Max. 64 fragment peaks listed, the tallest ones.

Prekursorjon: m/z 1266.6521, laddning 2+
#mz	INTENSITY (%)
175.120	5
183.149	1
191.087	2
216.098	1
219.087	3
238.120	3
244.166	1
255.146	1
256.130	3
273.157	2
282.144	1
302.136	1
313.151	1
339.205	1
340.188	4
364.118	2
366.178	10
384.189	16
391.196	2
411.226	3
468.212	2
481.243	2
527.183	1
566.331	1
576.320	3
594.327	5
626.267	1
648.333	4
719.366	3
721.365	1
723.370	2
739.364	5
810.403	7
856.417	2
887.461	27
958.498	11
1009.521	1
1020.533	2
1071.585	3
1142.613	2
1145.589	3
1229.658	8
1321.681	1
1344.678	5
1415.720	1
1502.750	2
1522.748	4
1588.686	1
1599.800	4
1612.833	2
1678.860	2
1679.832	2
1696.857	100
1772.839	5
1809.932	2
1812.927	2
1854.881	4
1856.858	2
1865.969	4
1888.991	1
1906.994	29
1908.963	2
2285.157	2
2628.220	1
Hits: {"[Acetyl]-SIPASQPLPPSADSALAPAAGTVTDR": "99%"}
Mods: acetylation on the N-terminus
Chemical formula: C109H178N30O39
Theoretical neutral mass: 2531.2867 Da
Error: +1.1 ppm
Explained intensity: 77%
Cleavages seen: 19 of 25
From protein: carbonic anhydrase (mtcA1, A0ABY3Z9C0)
Precursor neutral mass: 2531.290 Da
Stretches of unproven order: S1-I2, S5-Q6, P18-A19, G21-V23, T24-D25
Explained peaks: 175.120 -> y(1), 216.098 -> SQ internal, 238.120 -> PAS-H2O internal, 256.130 -> PAS internal, 282.144 -> PPS internal, 313.151 -> SQP internal, 339.205 -> QPL internal, 340.188 -> b(3), 384.189 -> PASQ internal, 391.196 -> y(3), 411.226 -> b(4), 468.212 -> PPSAD internal, 481.243 -> PASQP internal, 594.327 -> PASQPL internal, 648.333 -> y(6), 719.366 -> y(7), 723.370 -> b(7), 887.461 -> y(9), 958.498 -> y(10), 1009.521 -> y(21)-NH3²⁺, 1071.585 -> y(11), 1142.613 -> y(12), 1145.589 -> y(24)²⁺, 1229.658 -> y(13), 1344.678 -> y(14), 1415.720 -> y(15), 1502.750 -> y(16), 1599.800 -> y(17), 1678.860 -> y(18)-H2O, 1679.832 -> y(18)-NH3, 1696.857 -> y(18), 1809.932 -> y(19), 1888.991 -> y(20)-H2O, 1906.994 -> y(20)

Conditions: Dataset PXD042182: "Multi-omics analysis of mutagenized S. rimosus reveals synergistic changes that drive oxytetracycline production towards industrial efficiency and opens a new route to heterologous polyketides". The origin of the sample is Streptomyces rimosus subsp. rimosus. Experimental condition: material: cells. Peptides were generated by digestion with trypsin. Data were collected on Q Exactive HF. The peak lists were processed by MaxQuant, which moves fragments of known charge to their 1+ m/z.